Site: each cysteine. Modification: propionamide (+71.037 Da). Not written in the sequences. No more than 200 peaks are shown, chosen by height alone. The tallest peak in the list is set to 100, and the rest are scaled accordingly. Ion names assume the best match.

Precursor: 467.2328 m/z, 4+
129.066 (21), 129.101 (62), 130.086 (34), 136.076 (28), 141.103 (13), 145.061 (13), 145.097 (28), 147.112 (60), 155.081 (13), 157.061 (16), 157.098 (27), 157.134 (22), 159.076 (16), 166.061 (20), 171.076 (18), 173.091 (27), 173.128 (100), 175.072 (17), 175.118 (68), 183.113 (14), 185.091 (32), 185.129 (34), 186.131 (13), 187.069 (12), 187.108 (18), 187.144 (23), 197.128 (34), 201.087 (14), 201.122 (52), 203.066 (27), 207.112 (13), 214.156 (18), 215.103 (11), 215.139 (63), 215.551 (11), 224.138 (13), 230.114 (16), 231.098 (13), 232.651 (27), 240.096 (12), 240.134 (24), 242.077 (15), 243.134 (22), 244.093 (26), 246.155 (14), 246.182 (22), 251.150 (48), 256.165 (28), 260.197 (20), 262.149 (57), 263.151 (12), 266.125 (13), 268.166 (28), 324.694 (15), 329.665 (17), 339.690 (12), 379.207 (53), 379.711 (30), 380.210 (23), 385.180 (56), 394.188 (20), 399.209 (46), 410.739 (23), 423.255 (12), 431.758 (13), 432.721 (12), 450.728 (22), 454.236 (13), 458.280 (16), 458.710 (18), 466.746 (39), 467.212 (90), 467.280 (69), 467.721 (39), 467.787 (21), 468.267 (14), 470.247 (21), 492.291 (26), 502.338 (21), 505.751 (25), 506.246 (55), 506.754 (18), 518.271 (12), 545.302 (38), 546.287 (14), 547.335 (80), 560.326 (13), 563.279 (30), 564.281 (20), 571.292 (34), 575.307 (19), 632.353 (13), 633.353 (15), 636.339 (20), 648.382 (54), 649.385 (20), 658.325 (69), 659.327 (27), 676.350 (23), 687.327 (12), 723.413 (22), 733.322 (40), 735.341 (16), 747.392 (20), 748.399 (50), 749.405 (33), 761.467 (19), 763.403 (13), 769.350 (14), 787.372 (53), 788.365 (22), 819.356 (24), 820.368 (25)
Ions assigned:
y1	175.118
b2	251.150
y2	262.149
y2 M+1	263.151
y6++	329.665
b3	379.207
b3 M+1	380.210
y7-H2O++	385.180
y7++	394.188
y3	399.209
y8++	450.728
y4	470.247
b4	492.291
y9-H2O++	505.751
y9-NH3++	506.246
y5	571.292
b6	636.339
y6	658.325
y6 M+1	659.327
y7-H2O	769.350
y7	787.372
First choice: LHQISGSDQLESTAHSR
Probability correct: 99%
Formula: C76H124N26O29 | Calculated mass: 1864.9028 Da | Precursor mass error: -0.4 ppm | Protein match: C-Jun-amino-terminal kinase-interacting protein 4 (SPAG9, A0A3Q1NAH5) | Order taken from the database: L1-H2, S5-G6, S7-Q9

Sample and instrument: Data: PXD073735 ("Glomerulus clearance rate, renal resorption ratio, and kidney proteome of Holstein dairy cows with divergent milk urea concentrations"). The material is from Bos taurus. Digest: trypsin. Which instrument? Q Exactive HF.